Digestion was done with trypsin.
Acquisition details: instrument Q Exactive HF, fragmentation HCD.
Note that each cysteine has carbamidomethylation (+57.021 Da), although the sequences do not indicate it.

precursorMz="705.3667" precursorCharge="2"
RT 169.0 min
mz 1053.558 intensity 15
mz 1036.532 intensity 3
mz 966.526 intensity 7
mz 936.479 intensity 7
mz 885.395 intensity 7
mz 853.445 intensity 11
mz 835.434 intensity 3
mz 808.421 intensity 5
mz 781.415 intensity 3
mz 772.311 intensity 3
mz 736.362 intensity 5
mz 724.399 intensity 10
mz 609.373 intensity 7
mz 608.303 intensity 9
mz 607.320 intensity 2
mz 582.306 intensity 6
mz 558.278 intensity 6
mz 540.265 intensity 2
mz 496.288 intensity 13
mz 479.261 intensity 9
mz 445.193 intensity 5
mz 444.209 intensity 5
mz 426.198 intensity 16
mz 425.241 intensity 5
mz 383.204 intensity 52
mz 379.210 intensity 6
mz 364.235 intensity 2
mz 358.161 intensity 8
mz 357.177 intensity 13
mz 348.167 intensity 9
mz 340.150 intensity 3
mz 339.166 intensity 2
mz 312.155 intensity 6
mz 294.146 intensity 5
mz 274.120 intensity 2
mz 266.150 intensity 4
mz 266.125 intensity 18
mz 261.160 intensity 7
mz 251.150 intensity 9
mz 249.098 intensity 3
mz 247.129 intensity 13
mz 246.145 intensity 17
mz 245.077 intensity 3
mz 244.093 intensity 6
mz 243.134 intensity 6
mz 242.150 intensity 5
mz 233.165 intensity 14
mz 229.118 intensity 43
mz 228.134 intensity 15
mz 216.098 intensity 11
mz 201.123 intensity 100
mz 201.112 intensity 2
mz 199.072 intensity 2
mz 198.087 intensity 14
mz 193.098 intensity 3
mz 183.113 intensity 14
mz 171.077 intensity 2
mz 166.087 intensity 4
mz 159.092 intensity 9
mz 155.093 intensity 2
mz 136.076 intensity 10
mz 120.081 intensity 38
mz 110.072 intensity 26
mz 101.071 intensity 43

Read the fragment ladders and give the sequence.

Precursor m/z 705.3667, charge 2+, neutral mass 1408.719 Da.

The y series is read from the C-terminus and starts from water plus a proton (19.018):
y2 246.145: +227.127 = possibly A + R, or L/I + N, or Q + V
y3 383.204: +137.059 = H
y4 496.288: +113.084 = L/I
y5 609.373: +113.085 = L/I
y6 724.399: +115.026 = D
y7 853.445: +129.046 = E
y8 966.526: +113.081 = L/I
y9 1053.558: +87.032 = S
From the last y ion to the whole peptide (MH+): 356.17 = residues not identified by this step

b ladder from the N-terminus, baseline proton = 1.007:
b2 229.118: +228.111 = possibly D + L/I, or E + V, or M + P
b3 357.177: +128.059 = Q
b4 444.209: +87.032 = S

Sequence with mass gaps: [228.111]QSLEDLLH[227.127]. Read L as L or I.

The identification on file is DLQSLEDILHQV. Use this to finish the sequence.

DL accounts for the 228.111 gap (calc. 228.111).
QV accounts for the 227.127 gap (calc. 227.127).
The whole peptide comes to 1408.720 Da, against 1408.719 measured.

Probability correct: 0.99
Peak identities: {"246.145": "y2", "383.204": "y3", "496.288": "y4", "609.373": "y5", "724.399": "y6", "853.445": "y7", "966.526": "y8", "1053.558": "y9", "229.118": "b2", "357.177": "b3", "444.209": "b4", "228.134": "y2-H2O", "479.261": "y4-NH3", "835.434": "y7-H2O", "1036.532": "y9-NH3", "582.306": "y10-H2O^2+", "339.166": "b3-H2O", "340.150": "b3-NH3", "426.198": "b4-H2O", "540.265": "b5-NH3", "201.123": "a2", "198.087": "internal QS-H2O", "216.098": "internal QS", "242.150": "internal LQ", "243.134": "internal LE", "245.077": "internal ED", "251.150": "internal LH", "266.125": "internal HQ", "358.161": "internal LED", "364.235": "internal ILH", "379.210": "internal LHQ", "445.193": "internal SLED", "101.071": "imm Q", "110.072": "imm H"}